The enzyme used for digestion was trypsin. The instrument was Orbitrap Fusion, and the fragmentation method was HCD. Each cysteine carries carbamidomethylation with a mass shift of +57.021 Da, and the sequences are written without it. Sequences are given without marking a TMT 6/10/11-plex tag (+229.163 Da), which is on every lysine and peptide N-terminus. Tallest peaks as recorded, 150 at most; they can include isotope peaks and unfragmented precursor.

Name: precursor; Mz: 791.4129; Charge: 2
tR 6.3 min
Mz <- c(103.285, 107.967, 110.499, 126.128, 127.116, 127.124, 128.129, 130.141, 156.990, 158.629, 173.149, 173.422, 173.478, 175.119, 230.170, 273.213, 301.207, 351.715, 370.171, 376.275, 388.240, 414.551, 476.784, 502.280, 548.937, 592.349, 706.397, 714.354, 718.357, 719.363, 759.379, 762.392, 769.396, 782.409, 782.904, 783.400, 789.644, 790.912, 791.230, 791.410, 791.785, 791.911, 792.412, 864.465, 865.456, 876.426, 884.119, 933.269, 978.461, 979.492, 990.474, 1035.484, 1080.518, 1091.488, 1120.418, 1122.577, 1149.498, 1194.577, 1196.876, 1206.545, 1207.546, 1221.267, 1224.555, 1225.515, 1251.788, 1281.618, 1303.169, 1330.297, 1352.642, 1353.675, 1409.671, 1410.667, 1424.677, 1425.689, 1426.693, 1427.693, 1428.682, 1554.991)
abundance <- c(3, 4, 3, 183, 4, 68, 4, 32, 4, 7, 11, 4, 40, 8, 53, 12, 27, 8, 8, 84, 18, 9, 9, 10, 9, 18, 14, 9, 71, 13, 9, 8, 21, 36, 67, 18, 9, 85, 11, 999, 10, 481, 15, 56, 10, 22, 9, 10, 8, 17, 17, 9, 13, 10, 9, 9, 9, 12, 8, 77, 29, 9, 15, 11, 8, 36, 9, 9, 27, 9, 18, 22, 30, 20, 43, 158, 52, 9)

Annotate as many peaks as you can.
y1+ +K: 376.275
y3+ +TD: 592.349
y4+ +N: 706.397
y6+ +SA: 864.465
y7+ +D: 979.492
y9+ +NT: 1194.577
y10+ +S: 1281.618
b1+ +A: 301.207
b2+ +S: 388.240
b3+ +N: 502.280
b5+ +TD: 718.357
b7+ +SA: 876.426
b8+ +N: 990.474
b10+ +TD: 1206.545
a1+: 273.213
precursor-H2O++: 782.409
precursor-NH3++: 782.904
precursor++: 791.410
tag ion: 230.170
reporter ion: 126.128
reporter ion: 127.124
reporter ion: 128.129
reporter ion: 130.141
b5+ isotope: 719.363
precursor-NH3++ isotope: 783.400
precursor++ isotope: 791.911
precursor++ 2nd isotope: 792.412
b10+ isotope: 1207.546

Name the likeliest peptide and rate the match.
ASNTDSANTDK
P(correct): 0.99

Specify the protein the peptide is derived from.
Uncharacterized protein (CHLRE_09g392867v5, A0A2K3DCH9), residues 3296 to 3306; number of other genes with the same peptide: 1.

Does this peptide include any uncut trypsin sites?
It has none.

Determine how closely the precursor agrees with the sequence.
Expected m/z 791.4097; deviation +4.1 ppm.

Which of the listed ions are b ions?
b1, b2, b3, b5, b7, b8 and b10.